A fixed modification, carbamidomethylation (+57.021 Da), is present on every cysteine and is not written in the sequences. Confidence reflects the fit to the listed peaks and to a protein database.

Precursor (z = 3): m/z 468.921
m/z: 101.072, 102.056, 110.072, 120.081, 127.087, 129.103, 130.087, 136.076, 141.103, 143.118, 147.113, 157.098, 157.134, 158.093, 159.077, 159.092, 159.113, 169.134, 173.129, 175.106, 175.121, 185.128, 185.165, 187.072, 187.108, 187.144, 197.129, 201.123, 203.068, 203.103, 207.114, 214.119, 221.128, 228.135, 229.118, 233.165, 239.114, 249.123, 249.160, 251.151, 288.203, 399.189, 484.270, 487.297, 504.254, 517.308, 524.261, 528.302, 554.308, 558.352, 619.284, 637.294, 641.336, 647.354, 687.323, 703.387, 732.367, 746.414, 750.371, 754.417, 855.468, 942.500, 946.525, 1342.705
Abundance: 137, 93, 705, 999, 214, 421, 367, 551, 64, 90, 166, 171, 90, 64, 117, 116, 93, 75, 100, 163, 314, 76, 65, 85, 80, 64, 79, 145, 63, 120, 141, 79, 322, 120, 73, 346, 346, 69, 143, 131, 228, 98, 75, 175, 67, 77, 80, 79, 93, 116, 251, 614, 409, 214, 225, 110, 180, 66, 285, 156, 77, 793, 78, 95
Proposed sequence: TTFISTISHELR, probability 99%
Modifications: none
Formula: C62H101N17O20
Backbone bonds with an ion: 8 of 11
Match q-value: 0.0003
Measured neutral mass: 1403.741 Da
Fragment ions: 175.121 y1, 288.203 y2, 554.308 y4, 641.336 y5, 754.417 y6, 855.468 y7, 942.500 y8, 203.103 b2, 158.093 y1-NH3, 746.414 b7-H2O, 175.106 a2, 102.056 immonium E, 110.072 immonium H, 120.081 immonium F

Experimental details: The biological source of the sample is Enterobacter cloacae. Recorded for this sample: strain: ATCC 23355; material: cell lysate; extract: streptavidin enrichment of click-labelled proteins. Digestion protease: trypsin. Note that the instrument was Q Exactive Plus. The peak lists were processed by MaxQuant, which moves fragments of known charge to their 1+ m/z.